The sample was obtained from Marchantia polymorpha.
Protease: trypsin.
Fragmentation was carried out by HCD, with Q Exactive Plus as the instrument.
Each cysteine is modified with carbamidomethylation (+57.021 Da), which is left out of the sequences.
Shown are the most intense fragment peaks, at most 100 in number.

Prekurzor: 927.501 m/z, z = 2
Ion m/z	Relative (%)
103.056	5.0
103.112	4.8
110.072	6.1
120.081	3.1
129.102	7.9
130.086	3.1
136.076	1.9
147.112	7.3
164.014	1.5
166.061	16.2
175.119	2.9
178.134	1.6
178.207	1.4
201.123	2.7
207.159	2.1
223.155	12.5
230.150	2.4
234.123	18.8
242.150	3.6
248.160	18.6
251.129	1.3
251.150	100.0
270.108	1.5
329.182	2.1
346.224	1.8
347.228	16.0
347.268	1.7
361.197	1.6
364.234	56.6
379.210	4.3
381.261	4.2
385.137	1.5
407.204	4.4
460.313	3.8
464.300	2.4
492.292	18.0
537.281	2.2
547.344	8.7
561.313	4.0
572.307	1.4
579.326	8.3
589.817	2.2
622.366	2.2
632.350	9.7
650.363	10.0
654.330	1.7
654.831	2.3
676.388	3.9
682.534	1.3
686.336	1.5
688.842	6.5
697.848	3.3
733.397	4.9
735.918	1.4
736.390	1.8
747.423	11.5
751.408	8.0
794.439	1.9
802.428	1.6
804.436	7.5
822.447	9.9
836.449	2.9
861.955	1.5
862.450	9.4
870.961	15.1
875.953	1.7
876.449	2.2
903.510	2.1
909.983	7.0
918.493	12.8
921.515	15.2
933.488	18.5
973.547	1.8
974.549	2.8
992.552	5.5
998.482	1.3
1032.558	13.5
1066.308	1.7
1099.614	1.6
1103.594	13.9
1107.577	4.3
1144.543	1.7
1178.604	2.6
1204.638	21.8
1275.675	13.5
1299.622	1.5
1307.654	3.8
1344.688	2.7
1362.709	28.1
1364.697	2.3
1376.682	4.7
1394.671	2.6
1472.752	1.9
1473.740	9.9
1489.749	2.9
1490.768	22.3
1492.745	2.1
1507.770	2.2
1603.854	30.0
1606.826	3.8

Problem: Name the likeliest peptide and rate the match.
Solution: LHLQSATAVADAESIVTK, probability 99%

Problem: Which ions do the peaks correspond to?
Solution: [(110.072, "H immonium"), (129.102, "y1-H2O"), (130.086, "y1-NH3"), (147.112, "y1"), (201.123, "SI internal"), (223.155, "a2"), (230.150, "y2-H2O"), (242.150, "LQ internal"), (248.160, "y2"), (251.150, "b2"), (329.182, "LQS internal"), (346.224, "b3-H2O"), (347.228, "y3"), (364.234, "b3"), (379.210, "HLQ internal"), (460.313, "y4"), (464.300, "a4"), (492.292, "b4"), (547.344, "y5"), (561.313, "b5-H2O"), (579.326, "b5"), (589.817, "b12²⁺"), (622.366, "a6"), (632.350, "b6-H2O"), (650.363, "b6"), (654.330, "b13²⁺"), (654.831, "b13²⁺ M+1"), (676.388, "y6"), (688.842, "b14-H2O²⁺"), (697.848, "b14²⁺"), (733.397, "b7-H2O"), (747.423, "y7"), (751.408, "b7"), (802.428, "y16²⁺"), (804.436, "b8-H2O"), (822.447, "b8"), (861.955, "y17-H2O²⁺"), (862.450, "y8"), (870.961, "y17²⁺"), (903.510, "b9-H2O"), (918.493, "p-H2O²⁺"), (921.515, "b9"), (933.488, "y9"), (974.549, "b10-H2O"), (992.552, "b10"), (1032.558, "y10"), (1103.594, "y11"), (1107.577, "b11"), (1178.604, "b12"), (1204.638, "y12"), (1275.675, "y13"), (1307.654, "b13"), (1344.688, "y14-H2O"), (1362.709, "y14"), (1376.682, "b14-H2O"), (1472.752, "y15-H2O"), (1473.740, "y15-NH3"), (1489.749, "b15-H2O"), (1490.768, "y15"), (1507.770, "b15"), (1603.854, "y16"), (1606.826, "b16")]

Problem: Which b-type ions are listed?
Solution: b2, b3, b4, b5, b6, b7, b8, b9, b10, b11, b12, b13, b14, b15 and b16.

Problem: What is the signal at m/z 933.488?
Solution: The peak at m/z 933.488 belongs to y9, i.e. the last 9 residues (ADAESIVTK), charge 1+.

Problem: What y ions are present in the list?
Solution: y1, y2, y3, y4, y5, y6, y7, y8, y9, y10, y11, y12, y13, y14, y15, y16 and y17.

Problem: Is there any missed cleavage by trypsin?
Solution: No missed cleavages.